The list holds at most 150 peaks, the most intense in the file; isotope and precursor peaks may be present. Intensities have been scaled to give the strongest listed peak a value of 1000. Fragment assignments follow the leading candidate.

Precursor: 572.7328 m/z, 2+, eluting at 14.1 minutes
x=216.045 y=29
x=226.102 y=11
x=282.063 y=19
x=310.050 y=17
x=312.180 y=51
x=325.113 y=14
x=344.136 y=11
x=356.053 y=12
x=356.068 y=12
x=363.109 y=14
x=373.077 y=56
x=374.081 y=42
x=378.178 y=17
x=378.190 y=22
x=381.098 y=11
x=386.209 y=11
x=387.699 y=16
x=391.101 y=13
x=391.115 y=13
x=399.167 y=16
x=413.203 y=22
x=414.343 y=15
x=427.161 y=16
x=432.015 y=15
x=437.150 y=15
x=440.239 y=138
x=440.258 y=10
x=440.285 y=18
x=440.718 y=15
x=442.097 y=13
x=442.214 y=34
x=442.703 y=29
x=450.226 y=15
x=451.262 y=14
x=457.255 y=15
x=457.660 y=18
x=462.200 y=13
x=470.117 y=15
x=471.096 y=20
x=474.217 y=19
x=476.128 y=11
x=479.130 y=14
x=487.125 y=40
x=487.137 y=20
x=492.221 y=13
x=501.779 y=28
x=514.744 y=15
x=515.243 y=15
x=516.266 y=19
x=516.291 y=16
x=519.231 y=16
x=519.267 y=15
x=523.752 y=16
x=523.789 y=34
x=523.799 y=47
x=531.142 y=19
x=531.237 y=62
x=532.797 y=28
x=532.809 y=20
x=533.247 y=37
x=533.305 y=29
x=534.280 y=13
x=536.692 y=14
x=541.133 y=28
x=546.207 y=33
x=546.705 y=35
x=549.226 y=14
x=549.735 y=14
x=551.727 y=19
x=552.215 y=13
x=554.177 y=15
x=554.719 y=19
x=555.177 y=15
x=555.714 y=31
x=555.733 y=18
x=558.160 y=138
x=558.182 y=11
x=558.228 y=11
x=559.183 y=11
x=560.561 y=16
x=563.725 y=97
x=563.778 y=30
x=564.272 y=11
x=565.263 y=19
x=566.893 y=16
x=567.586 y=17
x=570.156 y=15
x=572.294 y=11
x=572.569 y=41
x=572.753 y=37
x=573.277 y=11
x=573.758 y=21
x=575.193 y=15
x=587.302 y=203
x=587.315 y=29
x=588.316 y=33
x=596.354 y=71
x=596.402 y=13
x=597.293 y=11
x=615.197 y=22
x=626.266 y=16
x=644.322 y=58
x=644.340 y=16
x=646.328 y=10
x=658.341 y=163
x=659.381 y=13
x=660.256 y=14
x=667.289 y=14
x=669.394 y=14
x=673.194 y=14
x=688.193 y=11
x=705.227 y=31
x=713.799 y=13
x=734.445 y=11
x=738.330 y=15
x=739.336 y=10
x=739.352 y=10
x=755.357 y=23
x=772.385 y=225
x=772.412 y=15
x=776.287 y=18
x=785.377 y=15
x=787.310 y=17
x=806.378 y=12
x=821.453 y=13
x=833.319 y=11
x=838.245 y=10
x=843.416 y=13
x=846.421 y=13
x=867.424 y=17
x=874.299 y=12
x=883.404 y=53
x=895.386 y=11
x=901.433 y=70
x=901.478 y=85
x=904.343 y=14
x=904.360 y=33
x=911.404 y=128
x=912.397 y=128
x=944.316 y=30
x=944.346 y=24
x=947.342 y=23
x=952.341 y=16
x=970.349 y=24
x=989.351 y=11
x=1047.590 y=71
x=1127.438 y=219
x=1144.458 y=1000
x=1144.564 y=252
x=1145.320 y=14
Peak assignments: 216.045 [a1] | 312.180 [y2] | 373.077 [b2] | 378.178 [y6-NH3 2+] | 440.239 [y3] | 442.214 [y7-H2O 2+] | 442.703 [y7-NH3 2+] | 462.200 [int. ENAF] | 487.125 [b3] | 523.752 [prec-H3PO4 2+] | 541.133 [b4-NH3] | 558.160 [b4] | 563.725 [prec-H2O 2+] | 587.302 [y4] | 658.341 [y5] | 688.193 [b5-NH3] | 705.227 [b5] | 755.357 [y6-NH3] | 772.385 [y6] | 883.404 [y7-H2O] | 901.433 [y7] | 952.341 [b7-H2O] | 970.349 [b7] | 1144.458 [prec]
Proposed sequence: Y[Phospho]ENAFQHR, 0.99
Calculated monoisotopic mass: 1143.4499 Da; Error: +1.0 ppm; Backbone bonds with an ion: 7 of 7; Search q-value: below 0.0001; From protein: Protein PRR14L (PRR14L, Q5THK1); Residues: 824-831; Species: Homo sapiens; Order taken from the database: none

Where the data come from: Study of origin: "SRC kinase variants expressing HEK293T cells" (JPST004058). Source organism: Homo sapiens. Digest: trypsin.